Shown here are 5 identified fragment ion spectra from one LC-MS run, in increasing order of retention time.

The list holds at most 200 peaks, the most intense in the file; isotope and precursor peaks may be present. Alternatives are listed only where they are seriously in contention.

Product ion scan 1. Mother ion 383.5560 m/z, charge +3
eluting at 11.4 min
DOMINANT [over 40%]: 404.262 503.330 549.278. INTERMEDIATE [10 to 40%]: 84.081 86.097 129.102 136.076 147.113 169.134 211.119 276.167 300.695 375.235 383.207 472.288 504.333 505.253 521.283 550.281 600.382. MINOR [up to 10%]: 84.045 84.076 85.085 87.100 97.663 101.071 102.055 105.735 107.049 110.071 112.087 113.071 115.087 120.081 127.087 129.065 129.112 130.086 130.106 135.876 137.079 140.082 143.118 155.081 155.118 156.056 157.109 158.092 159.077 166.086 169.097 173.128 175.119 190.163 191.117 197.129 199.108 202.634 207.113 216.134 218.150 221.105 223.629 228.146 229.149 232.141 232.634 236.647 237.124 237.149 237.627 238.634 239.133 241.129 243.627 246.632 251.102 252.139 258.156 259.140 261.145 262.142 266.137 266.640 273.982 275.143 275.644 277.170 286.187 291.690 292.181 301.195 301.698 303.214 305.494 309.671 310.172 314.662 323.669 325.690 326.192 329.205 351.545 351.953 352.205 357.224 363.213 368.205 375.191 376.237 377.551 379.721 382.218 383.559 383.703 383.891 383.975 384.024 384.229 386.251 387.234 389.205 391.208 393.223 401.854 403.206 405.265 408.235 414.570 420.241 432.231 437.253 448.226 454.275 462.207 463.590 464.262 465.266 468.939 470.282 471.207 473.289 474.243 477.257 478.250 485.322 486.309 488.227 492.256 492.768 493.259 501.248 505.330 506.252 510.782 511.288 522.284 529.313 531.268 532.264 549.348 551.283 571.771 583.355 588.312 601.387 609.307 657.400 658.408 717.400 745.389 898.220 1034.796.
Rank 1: ARYTGPVTRK (firm)
Ion assignments: b5 (549.278) | y3 (404.262) | y4 (503.330) | immonium K-NH3 (84.081) | b5 M+1 (550.281) | y5^2+ (300.695) | immonium Y (136.076) | y1-H2O (129.102) | y5 (600.382) | b2-NH3 (211.119) | a5 (521.283) | y4 M+1 (504.333) | PV-CO internal (169.134) | y1 (147.113) | b2 (228.146) | y3 M+1 (405.265) | y1-NH3 (130.086) | y6 (657.400) | y6^2+ (329.205) | y5 M+1 (601.387) | b5-H2O (531.268) | GP internal (155.081) | GP-CO internal (127.087) | y3-NH3 (387.234) | y5^2+ M+1 (301.195) | TR internal (258.156) | immonium R-NH3 (112.087) | b4-H2O (474.243) | a5 M+1 (522.284) | VTR internal (357.224) | b3 (391.208) | a4 (464.262) | b4 (492.256) | PVTR internal (454.275) | b6^2+ (323.669) | y2 (303.214) | b5^2+ (275.143) | b5-H2O^2+ (266.137) | a3 (363.213) | b5 M+2 (551.283) | y5-H2O^2+ (291.690) | PV internal (197.129) | y4-H2O (485.322) | p^3+ M+1 (383.891) | y5-NH3 (583.355) | immonium Y M+1 (137.079) | y2-NH3 (286.187) | y3^2+ (202.634) | TG internal (159.077) | b5^2+ M+1 (275.644) | p^3+ (383.559) | immonium R (129.112) | immonium K-NH3 M+1 (85.085) | y5-NH3^2+ (292.181) | y6 M+1 (658.408) | y3-H2O (386.251) | b4 M+1 (493.259) | b2 M+1 (229.149) | b6-H2O^2+ (314.662) | b9-H2O^2+ (492.768) | y5^2+ M+2 (301.698) | p-H2O^3+ (377.551) | a4 M+1 (465.266) | b4^2+ (246.632) | y1-H2O M+1 (130.106) | b5-H2O^2+ M+1 (266.640)

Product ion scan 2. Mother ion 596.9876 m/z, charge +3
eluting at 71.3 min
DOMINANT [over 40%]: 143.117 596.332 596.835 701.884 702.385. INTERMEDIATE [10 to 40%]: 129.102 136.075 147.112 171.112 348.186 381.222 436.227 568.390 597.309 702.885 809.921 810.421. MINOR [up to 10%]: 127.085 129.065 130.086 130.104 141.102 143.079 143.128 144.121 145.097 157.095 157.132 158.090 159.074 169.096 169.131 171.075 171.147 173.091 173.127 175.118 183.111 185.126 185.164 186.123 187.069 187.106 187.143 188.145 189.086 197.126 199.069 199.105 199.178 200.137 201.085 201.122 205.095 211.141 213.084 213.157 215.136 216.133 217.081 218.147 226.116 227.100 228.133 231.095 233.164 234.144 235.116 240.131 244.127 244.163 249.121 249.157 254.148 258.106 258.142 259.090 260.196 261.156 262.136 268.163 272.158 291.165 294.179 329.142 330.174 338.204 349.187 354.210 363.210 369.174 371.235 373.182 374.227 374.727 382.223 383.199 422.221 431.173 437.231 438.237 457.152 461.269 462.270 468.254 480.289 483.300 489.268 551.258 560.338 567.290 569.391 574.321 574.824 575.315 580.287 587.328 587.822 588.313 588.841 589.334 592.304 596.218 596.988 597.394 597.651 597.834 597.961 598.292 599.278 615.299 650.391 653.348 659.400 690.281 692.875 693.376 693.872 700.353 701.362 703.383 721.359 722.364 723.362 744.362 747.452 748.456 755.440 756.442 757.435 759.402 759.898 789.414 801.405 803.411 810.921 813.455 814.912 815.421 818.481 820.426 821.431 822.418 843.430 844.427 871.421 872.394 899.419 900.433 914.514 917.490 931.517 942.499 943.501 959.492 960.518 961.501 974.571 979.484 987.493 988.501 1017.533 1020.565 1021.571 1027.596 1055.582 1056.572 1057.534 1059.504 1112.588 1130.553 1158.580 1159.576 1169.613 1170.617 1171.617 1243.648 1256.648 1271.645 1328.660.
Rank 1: TAEEIAAEGVAPAVVPHK (good)
Ion assignments: y1-H2O (129.102) | y1 (147.112) | y3 (381.222) | y7 (747.452) | y1-NH3 (130.086) | a2 (145.097) | y7^2+ (374.227) | b2 (173.091) | y7 M+1 (748.456) | b9 (872.394) | y8 (818.481) | p^3+ (596.988) | y3-H2O (363.210) | b4 (431.173) | y7^2+ M+1 (374.727) | b6 (615.299) | y6 (650.391) | y4 (480.289) | y3 M+1 (382.223) | y10 (974.571) | y1-H2O M+1 (130.104)

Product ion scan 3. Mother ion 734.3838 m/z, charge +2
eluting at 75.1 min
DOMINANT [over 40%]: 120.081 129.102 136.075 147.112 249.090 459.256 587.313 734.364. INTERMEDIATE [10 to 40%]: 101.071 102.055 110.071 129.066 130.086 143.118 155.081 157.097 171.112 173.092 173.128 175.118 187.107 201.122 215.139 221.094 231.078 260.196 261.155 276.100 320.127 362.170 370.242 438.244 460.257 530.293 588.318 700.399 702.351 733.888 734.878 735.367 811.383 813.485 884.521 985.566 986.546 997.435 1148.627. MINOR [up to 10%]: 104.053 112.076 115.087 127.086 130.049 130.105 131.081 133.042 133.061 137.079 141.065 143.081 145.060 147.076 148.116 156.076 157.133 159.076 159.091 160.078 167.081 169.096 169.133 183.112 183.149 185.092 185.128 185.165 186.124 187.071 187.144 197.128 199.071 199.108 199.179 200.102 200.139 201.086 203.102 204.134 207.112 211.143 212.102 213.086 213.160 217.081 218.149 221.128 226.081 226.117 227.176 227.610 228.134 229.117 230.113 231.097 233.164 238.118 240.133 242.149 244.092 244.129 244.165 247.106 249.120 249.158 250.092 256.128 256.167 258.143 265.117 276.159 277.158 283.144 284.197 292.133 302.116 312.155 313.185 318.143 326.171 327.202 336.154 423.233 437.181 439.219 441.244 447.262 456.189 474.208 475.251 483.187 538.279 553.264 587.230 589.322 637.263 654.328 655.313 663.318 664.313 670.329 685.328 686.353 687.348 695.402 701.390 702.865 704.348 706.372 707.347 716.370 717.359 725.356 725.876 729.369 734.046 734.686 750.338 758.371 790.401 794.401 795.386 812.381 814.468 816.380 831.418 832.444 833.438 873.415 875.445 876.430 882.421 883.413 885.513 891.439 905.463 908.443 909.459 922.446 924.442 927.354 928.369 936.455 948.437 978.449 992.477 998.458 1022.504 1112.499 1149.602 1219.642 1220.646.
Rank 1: M[Oxidation]TAYTALIGAPTGGK (good)
Ion assignments: y1-H2O (129.102) | y5 (459.256) | b2 (249.090) | immonium Y (136.075) | y7 (587.313) | y1 (147.112) | y8 (700.399) | y11 (985.566) | y1-NH3 (130.086) | b3 (320.127) | y10 (884.521) | y12 (1148.627) | y9 (813.485) | y6 (530.293) | a2 (221.094) | IG-CO internal (143.118) | IG internal (171.112) | GA-CO internal (101.071) | y7 M+1 (588.318) | GA internal (129.066) | y3 (261.155) | TA internal (173.092) | y2-NH3 (187.107) | TA-H2O internal (155.081) | y5 M+1 (460.257) | b2-H2O (231.078) | y1-H2O M+1 (130.105) | TG internal (159.076) | y2-H2O (186.124) | b3-H2O (302.116) | y5-H2O (441.244) | immonium M (104.053) | AP internal (169.096) | YT internal (265.117) | AL internal (185.128) | y2 (204.134) | b2-CH4SO (185.092) | immonium Y M+1 (137.079) | PT internal (199.108) | LIG internal (284.197) | LI-CO internal (199.179) | GAP internal (226.117) | y3-NH3 (244.129) | b3-CH4SO (256.128) | AL-CO internal (157.133) | a3 (292.133) | TAY internal (336.154) | TAY-H2O internal (318.143) | b2 M+1 (250.092) | LI internal (227.176) | TG-H2O internal (141.065) | y7 M+2 (589.322) | IGA internal (242.149) | b6-H2O (637.263) | YT-H2O internal (247.106) | y1 M+1 (148.116) | b4 (483.187) | TG-CO internal (131.081)

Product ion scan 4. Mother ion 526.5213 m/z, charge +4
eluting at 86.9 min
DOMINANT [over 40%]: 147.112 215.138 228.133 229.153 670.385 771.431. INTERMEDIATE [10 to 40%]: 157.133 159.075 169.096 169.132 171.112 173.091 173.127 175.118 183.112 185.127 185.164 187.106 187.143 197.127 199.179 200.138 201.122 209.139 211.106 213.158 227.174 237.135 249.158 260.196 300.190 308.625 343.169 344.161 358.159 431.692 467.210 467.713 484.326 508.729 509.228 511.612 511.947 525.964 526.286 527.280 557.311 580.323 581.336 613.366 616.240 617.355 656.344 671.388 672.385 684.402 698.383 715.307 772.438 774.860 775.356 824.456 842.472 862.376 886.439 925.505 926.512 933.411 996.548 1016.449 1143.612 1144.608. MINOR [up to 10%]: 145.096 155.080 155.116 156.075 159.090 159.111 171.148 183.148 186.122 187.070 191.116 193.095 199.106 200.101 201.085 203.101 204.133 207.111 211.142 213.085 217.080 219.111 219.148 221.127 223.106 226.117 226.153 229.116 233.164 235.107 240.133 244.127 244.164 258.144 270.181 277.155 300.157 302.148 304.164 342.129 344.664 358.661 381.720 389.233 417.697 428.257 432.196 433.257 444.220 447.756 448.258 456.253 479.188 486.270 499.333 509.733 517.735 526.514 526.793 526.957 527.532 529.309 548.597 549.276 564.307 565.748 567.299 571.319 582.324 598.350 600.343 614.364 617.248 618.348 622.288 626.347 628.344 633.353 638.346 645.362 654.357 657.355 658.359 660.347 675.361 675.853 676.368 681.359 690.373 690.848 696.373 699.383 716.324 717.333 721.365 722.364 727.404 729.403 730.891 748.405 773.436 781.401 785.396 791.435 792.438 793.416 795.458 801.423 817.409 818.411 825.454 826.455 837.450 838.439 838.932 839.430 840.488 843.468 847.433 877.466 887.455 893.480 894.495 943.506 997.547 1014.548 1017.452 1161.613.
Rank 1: INPDEHHVFATATGERLPV (good)
Ion assignments: y6 (670.385) | y2 (215.138) | b2 (228.133) | y7 (771.431) | y6 M+1 (671.388) | b2-NH3 (211.106) | PDEHH internal (616.240) | y5 (613.366) | y2-H2O (197.127) | y7 M+1 (772.438) | a2 (200.138) | PDEHHV internal (715.307) | y8 (842.472) | y4 (484.326) | y9-H2O (925.505) | y8-H2O (824.456) | y6 M+2 (672.385) | y11-NH3 (1144.608) | GER internal (343.169) | y11-H2O (1143.612) | y9-H2O M+1 (926.512) | y10-H2O (996.548) | y13-H2O^2+ (690.373) | GERL internal (456.253) | y8 M+1 (843.468) | y9 (943.506) | y8-H2O M+1 (825.454) | y5 M+1 (614.364) | y8-H2O M+2 (826.455) | TGER internal (444.220) | PDEH internal (479.188) | y7 M+2 (773.436) | y10-H2O M+1 (997.547) | y11 (1161.613) | y10 (1014.548) | ATA-H2O internal (226.117) | p^4+ (526.514) | PDEHH internal M+1 (617.248) | b11-H2O^2+ (622.288) | ATA internal (244.127) | PDE internal (342.129)

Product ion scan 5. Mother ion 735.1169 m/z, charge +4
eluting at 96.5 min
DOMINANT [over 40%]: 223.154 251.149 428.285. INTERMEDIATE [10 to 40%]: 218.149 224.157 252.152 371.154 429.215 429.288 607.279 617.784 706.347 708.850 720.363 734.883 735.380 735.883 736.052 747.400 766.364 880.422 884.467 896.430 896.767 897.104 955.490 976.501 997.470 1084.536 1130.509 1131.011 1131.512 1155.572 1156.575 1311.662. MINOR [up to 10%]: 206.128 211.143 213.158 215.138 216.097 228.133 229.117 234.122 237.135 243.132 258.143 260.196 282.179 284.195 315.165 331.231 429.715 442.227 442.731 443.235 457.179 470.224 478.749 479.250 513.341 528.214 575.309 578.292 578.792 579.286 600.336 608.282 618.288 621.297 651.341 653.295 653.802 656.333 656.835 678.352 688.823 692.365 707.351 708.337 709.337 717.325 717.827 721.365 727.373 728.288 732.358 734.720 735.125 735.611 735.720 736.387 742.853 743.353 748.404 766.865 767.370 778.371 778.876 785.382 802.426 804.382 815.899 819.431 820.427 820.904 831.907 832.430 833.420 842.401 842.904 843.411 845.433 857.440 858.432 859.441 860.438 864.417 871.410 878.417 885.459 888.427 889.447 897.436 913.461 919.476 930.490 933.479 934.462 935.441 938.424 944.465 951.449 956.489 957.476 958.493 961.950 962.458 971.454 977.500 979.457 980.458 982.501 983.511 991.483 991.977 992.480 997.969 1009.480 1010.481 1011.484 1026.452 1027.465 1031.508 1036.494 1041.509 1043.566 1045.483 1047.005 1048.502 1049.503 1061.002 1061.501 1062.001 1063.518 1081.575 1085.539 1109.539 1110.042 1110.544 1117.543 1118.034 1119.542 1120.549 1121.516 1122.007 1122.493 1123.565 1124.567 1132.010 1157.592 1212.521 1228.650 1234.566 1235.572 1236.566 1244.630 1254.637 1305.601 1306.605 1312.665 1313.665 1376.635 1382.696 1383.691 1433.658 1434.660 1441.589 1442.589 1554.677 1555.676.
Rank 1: HLPGTDVHVLNDADAAGVAEAHFGDPLAK (firm)
Ion assignments: b2 (251.149) | a2 (223.154) | y4 (428.285) | y11 (1155.572) | b8^2+ (429.215) | y2 (218.149) | b7 (720.363) | PGTDVH internal (607.279) | y27^3+ M+1 (896.767) | y27^3+ (896.430) | y7 (747.400) | y13 (1311.662) | y11 M+1 (1156.575) | y4 M+1 (429.288) | y8 (884.467) | b2 M+1 (252.152) | PGTD internal (371.154) | y9 (955.490) | y27^3+ M+2 (897.104) | y10 (1084.536) | a2 M+1 (224.157) | y27^3+ M+3 (897.436) | y13 M+1 (1312.665) | y6 (600.336) | b8^2+ M+1 (429.715) | b9^2+ (478.749) | b17^2+ M+1 (842.904) | b7 M+1 (721.365) | y9 M+1 (956.489) | VL internal (213.158) | y20^2+ M+1 (991.977) | b17^2+ (842.401) | y10 M+1 (1085.539) | HFGD internal (457.179) | y20^2+ (991.483) | y7 M+1 (748.404) | y14 (1382.696) | VH internal (237.135) | y12 (1254.637) | PGTDV internal (470.224) | y22^2+ (1109.539) | LN internal (228.133) | b14^2+ (742.853) | PLA internal (282.179) | b6 (621.297) | b15^2+ (778.371) | a7 (692.365) | y15^2+ (727.373) | y13^2+ (656.333) | y14 M+1 (1383.691) | PGTDVH internal M+1 (608.282) | b9^2+ M+1 (479.250) | y22^2+ M+1 (1110.042) | y20^2+ M+2 (992.480) | y8^2+ (442.731) | b17^2+ M+2 (843.411) | LP internal (211.143) | y13 M+2 (1313.665) | VLND internal (442.227) | y22^2+ M+2 (1110.544) | b14^2+ M+1 (743.353) | y8^2+ M+1 (443.235) | b15^2+ M+1 (778.876) | y11^2+ M+1 (578.792) | y11^2+ (578.292) | y3 (331.231) | y13^2+ M+1 (656.835)

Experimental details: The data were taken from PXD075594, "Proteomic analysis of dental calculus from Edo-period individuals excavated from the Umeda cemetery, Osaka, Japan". Proteolysis: trypsin. MS instrument: Q Exactive Plus | fragmentation: HCD.